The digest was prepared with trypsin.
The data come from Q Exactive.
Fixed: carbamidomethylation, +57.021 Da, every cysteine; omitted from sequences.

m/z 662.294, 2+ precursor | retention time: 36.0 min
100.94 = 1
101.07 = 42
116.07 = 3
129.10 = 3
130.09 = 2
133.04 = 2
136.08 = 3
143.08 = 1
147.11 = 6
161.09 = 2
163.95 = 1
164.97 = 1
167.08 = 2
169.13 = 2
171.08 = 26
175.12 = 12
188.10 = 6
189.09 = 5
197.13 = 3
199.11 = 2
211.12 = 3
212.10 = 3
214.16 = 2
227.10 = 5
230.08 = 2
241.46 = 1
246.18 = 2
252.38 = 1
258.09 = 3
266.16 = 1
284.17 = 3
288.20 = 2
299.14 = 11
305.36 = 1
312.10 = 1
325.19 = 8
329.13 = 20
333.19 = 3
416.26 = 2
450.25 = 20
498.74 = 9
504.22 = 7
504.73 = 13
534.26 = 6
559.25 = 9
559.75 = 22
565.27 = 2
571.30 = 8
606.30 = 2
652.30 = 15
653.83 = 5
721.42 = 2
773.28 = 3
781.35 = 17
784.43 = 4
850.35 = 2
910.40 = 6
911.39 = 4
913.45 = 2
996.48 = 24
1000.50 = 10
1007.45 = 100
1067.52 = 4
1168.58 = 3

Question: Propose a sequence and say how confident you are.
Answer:
- STQPEESDGAFR (confidence 0.99)

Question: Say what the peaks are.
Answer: {"y1": 175.12, "y4": 450.25, "y5": 565.27, "y6": 652.30, "y7": 781.35, "y8": 910.40, "y9": 1007.45, "y9++": 504.22, "b2": 189.09, "y10-H2O++": 559.25, "b2-H2O": 171.08, "b3-H2O": 299.14, "a2": 161.09, "PE-CO internal": 199.11, "PE internal": 227.10, "imm. Q": 101.07}